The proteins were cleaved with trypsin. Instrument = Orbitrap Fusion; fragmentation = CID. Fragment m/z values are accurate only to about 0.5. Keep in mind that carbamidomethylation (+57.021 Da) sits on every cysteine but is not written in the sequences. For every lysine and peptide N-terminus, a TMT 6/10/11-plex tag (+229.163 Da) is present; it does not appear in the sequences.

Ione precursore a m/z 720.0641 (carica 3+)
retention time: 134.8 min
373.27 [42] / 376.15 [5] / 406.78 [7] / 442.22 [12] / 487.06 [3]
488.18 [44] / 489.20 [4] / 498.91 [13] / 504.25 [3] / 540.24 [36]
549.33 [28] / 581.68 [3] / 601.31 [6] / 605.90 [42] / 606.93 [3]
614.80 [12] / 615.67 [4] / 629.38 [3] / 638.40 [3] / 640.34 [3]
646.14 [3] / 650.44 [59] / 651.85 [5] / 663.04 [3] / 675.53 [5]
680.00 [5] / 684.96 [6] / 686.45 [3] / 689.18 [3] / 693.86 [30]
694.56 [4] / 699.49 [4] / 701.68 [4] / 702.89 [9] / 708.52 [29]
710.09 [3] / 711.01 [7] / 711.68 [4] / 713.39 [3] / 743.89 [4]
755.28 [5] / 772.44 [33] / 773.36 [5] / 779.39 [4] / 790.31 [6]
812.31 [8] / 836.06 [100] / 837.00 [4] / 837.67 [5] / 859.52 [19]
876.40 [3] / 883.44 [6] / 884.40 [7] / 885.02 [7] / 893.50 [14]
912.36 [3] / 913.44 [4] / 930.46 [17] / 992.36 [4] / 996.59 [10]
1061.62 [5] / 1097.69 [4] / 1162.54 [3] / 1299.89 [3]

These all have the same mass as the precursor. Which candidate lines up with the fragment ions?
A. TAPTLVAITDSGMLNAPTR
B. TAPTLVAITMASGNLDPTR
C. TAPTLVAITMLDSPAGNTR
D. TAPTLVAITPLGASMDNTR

Option B. b and y ions matched to peaks: 13 for A, 17 for B, 12 for C and 10 for D.

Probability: 0.99
Peak identities: {"b15++": 836.06, "b11++": 650.44, "y4": 488.18, "b10-H2O++": 605.90, "y3": 373.27, "b9-H2O++": 540.24, "y7": 772.44, "b12++": 693.86, "b9++": 549.33, "y8": 859.52, "y9": 930.46, "b16++": 893.50, "b8++": 498.91, "b10++": 614.80, "b7++": 442.22, "b8": 996.59, "b6": 812.31, "y5": 601.31, "b7": 883.44, "y10": 1061.62, "y7 isotope": 773.36, "b9": 1097.69, "y4 isotope": 489.20, "y12++": 638.40, "y11": 1162.54, "b11": 1299.89}